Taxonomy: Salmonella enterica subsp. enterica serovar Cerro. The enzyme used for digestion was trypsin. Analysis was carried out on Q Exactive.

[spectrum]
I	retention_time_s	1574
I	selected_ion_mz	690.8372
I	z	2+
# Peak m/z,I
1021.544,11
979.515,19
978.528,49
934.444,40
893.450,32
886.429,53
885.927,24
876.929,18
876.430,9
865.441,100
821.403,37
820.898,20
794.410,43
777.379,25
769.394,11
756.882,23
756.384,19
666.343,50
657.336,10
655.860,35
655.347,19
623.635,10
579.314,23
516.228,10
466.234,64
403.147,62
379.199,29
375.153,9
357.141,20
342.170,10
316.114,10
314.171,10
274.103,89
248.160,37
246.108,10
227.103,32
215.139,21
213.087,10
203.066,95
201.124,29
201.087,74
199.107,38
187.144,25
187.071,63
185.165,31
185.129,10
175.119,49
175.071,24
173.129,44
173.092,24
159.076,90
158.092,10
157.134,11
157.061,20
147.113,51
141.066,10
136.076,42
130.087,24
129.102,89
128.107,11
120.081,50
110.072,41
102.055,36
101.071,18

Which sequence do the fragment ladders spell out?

Precursor m/z 690.8372 at 2+ works out to 1379.660 Da neutral mass.

From the C-terminus, the y series, with water plus one proton (19.018) as its origin:
y1 147.113: +128.095 = K
y2 248.160: +101.047 = T
y3 379.199: +131.039 = M
y4 466.234: +87.035 = S
y5 579.314: +113.080 = L/I
y6 666.343: +87.029 = S
y7 794.410: +128.067 = Q
y8 865.441: +71.031 = A
y9 978.528: +113.087 = L/I
Delta (MH+ - last y): 402.14 = a gap of unknown composition

b ions, from the N-terminus, starting at a proton (1.007):
b2 203.066: +202.059 = a mass that would fit A + M, or C + V, or D + S
b3 274.103: +71.037 = A
b4 403.147: +129.044 = E
b5 516.228: +113.081 = L/I

Sequence with mass gaps: [202.059]AELAQSLSMTK. Mass does not tell L from I, so L stands for either.

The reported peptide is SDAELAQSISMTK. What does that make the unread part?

- SD: calculated 202.059, observed 202.059
The whole peptide comes to 1379.660 Da, against 1379.660 measured.

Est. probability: 99%
Fragment assignments:
* 147.113 = y_1 +K
* 248.160 = y_2 +T
* 379.199 = y_3 +M
* 466.234 = y_4 +S
* 579.314 = y_5 +I
* 666.343 = y_6 +S
* 794.410 = y_7 +Q
* 865.441 = y_8 +A
* 978.528 = y_9 +L
* 203.066 = b_2 +SD
* 274.103 = b_3 +A
* 403.147 = b_4 +E
* 516.228 = b_5 +L
* 129.102 = y_1-H2O
* 130.087 = y_1-NH3
* 777.379 = y_7-NH3
* 175.071 = a_2
* 246.108 = a_3
* 375.153 = a_4
* 314.171 = int. AEL
* 316.114 = int. DAE
* 101.071 = imm. Q
* 102.055 = imm. E